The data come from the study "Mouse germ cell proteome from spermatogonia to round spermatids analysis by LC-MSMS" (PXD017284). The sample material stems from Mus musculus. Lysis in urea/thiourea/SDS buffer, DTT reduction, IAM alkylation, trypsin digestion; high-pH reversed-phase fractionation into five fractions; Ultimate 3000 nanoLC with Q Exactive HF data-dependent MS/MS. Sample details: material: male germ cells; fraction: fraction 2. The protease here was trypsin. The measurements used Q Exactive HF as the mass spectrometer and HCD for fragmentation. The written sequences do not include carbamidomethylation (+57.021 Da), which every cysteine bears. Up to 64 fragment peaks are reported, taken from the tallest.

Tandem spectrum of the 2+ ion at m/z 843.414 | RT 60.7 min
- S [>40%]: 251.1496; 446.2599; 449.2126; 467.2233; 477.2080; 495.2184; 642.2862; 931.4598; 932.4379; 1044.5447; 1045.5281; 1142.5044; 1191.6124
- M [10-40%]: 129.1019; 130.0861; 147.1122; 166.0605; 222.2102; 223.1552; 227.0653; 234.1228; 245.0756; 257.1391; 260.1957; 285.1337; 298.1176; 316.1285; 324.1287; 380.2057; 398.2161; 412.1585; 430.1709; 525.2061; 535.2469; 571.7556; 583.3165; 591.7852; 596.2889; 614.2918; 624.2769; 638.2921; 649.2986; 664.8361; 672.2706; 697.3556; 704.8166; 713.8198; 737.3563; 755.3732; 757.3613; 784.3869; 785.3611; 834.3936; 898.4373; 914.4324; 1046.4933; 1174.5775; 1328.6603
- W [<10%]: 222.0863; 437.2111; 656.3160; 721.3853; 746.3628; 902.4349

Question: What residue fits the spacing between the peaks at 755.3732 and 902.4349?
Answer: Between the peaks lies a gap of 147.0617, matching phenylalanine (F), for which the residue mass is 147.0684.

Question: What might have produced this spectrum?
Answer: EDLHFLFSNHGEIK - 99%

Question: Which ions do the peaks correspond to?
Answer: 129.10 -> y1-H2O; 130.09 -> y1-NH3; 147.11 -> y1; 223.16 -> int. LH-CO; 227.07 -> b2-H2O; 245.08 -> b2; 251.15 -> int. LH; 257.14 -> int. HF-CO; 260.20 -> y2; 285.13 -> int. HF; 324.13 -> int. HGE; 398.22 -> int. LHF; 437.21 -> int. HGEI; 446.26 -> y4; 467.22 -> a4; 477.21 -> b4-H2O; 495.22 -> b4; 583.32 -> y5; 614.29 -> a5; 624.28 -> b5-H2O; 642.29 -> b5; 649.30 -> b11++; 664.84 -> y11++; 697.36 -> y6; 704.82 -> b12-H2O++; 713.82 -> b12++; 721.39 -> y12++; 737.36 -> b6-H2O; 755.37 -> b6; 784.39 -> y7; 902.43 -> b7; 914.43 -> y8-NH3; 931.46 -> y8; 1044.54 -> y9; 1174.58 -> y10-NH3; 1191.61 -> y10; 1328.66 -> y11

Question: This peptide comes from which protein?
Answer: Lupus La protein homolog (Ssb, P32067), residues 246 to 259.

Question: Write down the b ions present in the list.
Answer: b2, b4, b5, b6, b7, b11 and b12.